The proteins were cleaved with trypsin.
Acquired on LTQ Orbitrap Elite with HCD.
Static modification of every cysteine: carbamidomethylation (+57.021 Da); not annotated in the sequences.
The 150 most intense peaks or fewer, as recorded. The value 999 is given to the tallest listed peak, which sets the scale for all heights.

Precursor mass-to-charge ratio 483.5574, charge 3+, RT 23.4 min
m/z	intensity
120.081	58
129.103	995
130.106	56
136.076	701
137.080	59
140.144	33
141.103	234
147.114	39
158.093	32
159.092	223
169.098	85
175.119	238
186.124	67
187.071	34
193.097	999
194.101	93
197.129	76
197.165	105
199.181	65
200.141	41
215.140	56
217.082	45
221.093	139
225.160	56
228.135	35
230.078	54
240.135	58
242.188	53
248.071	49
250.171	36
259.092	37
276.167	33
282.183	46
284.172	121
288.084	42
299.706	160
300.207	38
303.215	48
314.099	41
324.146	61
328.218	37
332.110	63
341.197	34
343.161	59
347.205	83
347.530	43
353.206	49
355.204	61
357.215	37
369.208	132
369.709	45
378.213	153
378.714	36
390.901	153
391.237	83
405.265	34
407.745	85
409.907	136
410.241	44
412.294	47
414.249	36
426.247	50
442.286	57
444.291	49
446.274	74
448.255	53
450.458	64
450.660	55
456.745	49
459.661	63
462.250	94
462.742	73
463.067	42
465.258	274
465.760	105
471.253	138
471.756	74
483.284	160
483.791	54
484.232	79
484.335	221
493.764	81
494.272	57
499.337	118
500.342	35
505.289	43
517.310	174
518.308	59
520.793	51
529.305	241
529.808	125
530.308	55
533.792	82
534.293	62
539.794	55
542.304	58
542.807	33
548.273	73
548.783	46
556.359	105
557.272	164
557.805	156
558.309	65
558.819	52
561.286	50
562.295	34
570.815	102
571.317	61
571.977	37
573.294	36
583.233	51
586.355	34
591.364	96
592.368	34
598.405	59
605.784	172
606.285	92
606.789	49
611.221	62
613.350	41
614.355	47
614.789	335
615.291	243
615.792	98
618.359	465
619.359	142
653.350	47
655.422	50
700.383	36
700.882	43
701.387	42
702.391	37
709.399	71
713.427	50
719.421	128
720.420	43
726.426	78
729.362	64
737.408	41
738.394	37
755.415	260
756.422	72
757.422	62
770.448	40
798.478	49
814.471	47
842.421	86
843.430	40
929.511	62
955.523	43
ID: GYDGDWHTAVATR
Chance of being right: 99%
PTMs: none; Formula: C63H89N19O21; Monoisotopic mass: 1447.6480 Da; Explained intensity: 42%; Backbone bonds with an ion: 10 of 12; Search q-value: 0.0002; Neutral mass: 1447.650 Da; Order not fixed by the main ion series: G1-Y2, G4-D5
Fragment matches: 136.076 [Y immonium], 137.080 [Y immonium iso1], 158.093 [y1-NH3], 159.092 [W immonium], 175.119 [y1], 193.097 [a2], 194.101 [a2 iso1], 221.093 [b2], 276.167 [y2], 288.084 [int DGD], 324.146 [int WH], 347.205 [y3], 369.208 [y7-H2O(2+)], 369.709 [y7-H2O(2+) iso1], 378.213 [y7(2+)], 378.714 [y7(2+) iso1], 446.274 [y4], 462.250 [y8-H2O(2+)], 462.742 [y8-NH3(2+)], 471.253 [y8(2+)], 471.756 [y8(2+) iso1], 517.310 [y5], 518.308 [y5 iso1], 548.273 [y10-H2O(2+)], 557.272 [y10(2+)], 605.784 [y11-H2O(2+)], 606.285 [y11-H2O(2+) iso1], 606.789 [y11-H2O(2+) iso2], 614.789 [y11(2+)], 615.291 [y11(2+) iso1], 615.792 [y11(2+) iso2], 618.359 [y6], 619.359 [y6 iso1], 737.408 [y7-H2O], 738.394 [y7-NH3], 755.415 [y7], 756.422 [y7 iso1], 757.422 [y7 iso2]